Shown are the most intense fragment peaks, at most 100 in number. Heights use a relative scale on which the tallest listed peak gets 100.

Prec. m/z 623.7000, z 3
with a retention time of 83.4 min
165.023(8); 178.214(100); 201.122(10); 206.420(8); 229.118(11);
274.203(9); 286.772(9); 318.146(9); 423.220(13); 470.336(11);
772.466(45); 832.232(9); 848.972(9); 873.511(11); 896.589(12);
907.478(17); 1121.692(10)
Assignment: DPLPPLDPQAIK[GG]PILK [0.75] / DPLPPLDPQAIKPILK[GG] [0.15]
The doubt is over which residue is modified.
Precursor neutral mass: 1868.078 Da
Labelled peaks (first sequence): 470.336 (y4); 896.589 (y7); 1121.692 (y9); 772.466 (y13 2+); 423.220 (b4)

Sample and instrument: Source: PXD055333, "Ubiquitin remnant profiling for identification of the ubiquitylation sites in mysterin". Organism of origin: Homo sapiens. Sample details: strain: HEK293T; material: cells; genotype: mysterin RING finger mutant (H4014N) overexpression; extract: K-ε-GG ubiquitin remnant peptide enrichment. The peptides come from proteins digested with trypsin. MS2 spectra: HCD, acquired on Orbitrap Fusion Lumos.